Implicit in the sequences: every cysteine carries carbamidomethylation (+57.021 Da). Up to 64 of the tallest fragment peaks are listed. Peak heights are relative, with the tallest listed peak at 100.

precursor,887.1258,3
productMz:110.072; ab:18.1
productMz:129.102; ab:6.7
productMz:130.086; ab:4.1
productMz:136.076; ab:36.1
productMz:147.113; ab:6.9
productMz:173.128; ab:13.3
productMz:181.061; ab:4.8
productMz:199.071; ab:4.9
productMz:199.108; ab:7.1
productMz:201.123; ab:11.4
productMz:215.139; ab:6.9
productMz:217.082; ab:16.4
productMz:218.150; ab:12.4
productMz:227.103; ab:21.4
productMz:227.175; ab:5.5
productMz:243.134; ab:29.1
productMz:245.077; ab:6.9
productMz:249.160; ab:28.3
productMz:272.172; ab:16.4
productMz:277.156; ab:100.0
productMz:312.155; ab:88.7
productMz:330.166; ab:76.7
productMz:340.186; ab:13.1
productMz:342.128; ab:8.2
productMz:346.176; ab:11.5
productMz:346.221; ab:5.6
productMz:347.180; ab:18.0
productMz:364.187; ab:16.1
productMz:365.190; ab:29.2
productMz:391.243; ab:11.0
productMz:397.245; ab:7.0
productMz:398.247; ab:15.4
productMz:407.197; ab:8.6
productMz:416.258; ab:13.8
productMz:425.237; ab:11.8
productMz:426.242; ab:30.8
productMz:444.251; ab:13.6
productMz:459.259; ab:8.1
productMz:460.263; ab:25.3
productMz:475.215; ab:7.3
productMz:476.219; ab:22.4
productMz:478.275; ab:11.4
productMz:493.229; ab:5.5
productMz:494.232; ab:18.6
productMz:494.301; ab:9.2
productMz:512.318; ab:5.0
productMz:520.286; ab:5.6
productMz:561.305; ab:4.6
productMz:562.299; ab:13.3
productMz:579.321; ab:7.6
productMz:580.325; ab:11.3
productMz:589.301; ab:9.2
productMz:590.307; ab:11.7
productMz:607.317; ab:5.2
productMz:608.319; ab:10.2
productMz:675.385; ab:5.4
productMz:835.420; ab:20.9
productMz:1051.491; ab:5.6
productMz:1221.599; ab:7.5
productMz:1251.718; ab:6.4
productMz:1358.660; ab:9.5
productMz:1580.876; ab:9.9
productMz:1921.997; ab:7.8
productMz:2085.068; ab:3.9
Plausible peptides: {"DEPELIQHLLLHGITDPEDYIAK": "high, 90%"}
Theoretical neutral mass: 2658.3541 Da
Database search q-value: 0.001
Neutral mass: 2658.356 Da
Residues the ladder does not order: D1-E2, E4-L11, G13-I14, T15-D16, E18-D19, Y20-I21
Annotated peaks:
ion	m/z
imm. H	110.072
y(1)-H2O	129.102
y(1)-NH3	130.086
imm. Y	136.076
y(1)	147.113
y(2)-NH3	201.123
a(2)	217.082
y(2)	218.150
b(2)	245.077
b(3)	342.128
y(4)	494.301
y(7)	835.420
y(9)	1051.491
y(11)	1221.599
y(12)	1358.660
b(17)	1921.997

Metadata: Organisms in this study: Spodoptera frugiperda and Trichoplusia ni. Sample conditions: strain: Sf21; material: cells; extract: tryptic peptides, high pH reversed-phase prefractionated; method: MaxQuant Andromeda peak list, HCD FTMS. The proteins had been digested by trypsin. Fragments with a clear isotope pattern were recalculated as singly charged ions.